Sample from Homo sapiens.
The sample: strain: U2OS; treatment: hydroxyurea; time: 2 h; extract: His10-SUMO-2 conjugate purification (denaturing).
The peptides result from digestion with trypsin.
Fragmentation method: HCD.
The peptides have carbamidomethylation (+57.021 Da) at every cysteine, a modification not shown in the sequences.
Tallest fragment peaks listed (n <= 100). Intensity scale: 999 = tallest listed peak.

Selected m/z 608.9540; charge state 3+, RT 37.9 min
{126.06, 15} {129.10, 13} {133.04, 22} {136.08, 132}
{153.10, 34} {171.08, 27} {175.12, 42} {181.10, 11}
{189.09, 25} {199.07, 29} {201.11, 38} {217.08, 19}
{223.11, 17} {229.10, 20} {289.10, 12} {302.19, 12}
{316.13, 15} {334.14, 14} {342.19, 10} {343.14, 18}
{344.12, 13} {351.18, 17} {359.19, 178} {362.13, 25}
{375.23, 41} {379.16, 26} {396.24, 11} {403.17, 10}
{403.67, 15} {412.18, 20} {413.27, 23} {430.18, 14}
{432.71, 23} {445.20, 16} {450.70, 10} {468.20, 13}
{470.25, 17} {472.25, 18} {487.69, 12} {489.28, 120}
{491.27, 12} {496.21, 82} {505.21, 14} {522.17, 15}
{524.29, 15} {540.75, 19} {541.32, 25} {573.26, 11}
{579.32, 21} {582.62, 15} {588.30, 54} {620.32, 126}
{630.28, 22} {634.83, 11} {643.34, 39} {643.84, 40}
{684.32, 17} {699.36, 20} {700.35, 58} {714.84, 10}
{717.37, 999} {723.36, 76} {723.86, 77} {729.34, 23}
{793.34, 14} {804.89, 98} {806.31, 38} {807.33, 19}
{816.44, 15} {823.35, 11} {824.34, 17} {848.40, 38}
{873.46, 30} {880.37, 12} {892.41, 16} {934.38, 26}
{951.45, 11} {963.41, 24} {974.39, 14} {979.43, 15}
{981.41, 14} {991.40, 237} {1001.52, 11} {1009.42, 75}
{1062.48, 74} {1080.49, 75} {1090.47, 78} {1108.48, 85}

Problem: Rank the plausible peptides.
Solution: ESYCQRQGVPMNSLR, almost certain

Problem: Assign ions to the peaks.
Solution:
175.12,y1 +R
375.23,y3 +SL
489.28,y4 +N
620.32,y5 +M
717.37,y6 +P
359.19,y6++
816.44,y7 +V
873.46,y8 +G
1001.52,y9 +Q
579.32,y10++ +R
643.34,y11++ +Q
723.36,y12++ +C
804.89,y13++ +Y
848.40,y14++ +S
217.08,b2 +ES
1009.42,b8
505.21,b8++
1108.48,b9 +V
472.25,y4-NH3
699.36,y6-H2O
700.35,y6-NH3
634.83,y11-NH3++
714.84,y12-NH3++
199.07,b2-H2O
362.13,b3-H2O
522.17,b4-H2O
403.67,b6-H2O++
934.38,b7-H2O
991.40,b8-H2O
496.21,b8-H2O++
1090.47,b9-H2O
189.09,a2
1080.49,a9
201.11,int(PM-CO)
229.10,int(PM)
289.10,int(CQ)
342.19,int(RQG)
343.14,int(PMN)
430.18,int(PMNS)
445.20,int(CQR)
470.25,int(QRQG)
573.26,int(CQRQ)
133.04,imm(C(cam))
136.08,imm(Y)
643.84,y11++ iso1
723.86,y12++ iso1

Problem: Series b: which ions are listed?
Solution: b2, b8 and b9.

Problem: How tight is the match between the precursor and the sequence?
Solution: We calculate m/z 608.9542, so the error is -0.3 ppm.

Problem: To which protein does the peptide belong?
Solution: Small ubiquitin-related modifier 1 (SUMO1, P63165), residues 49 to 63.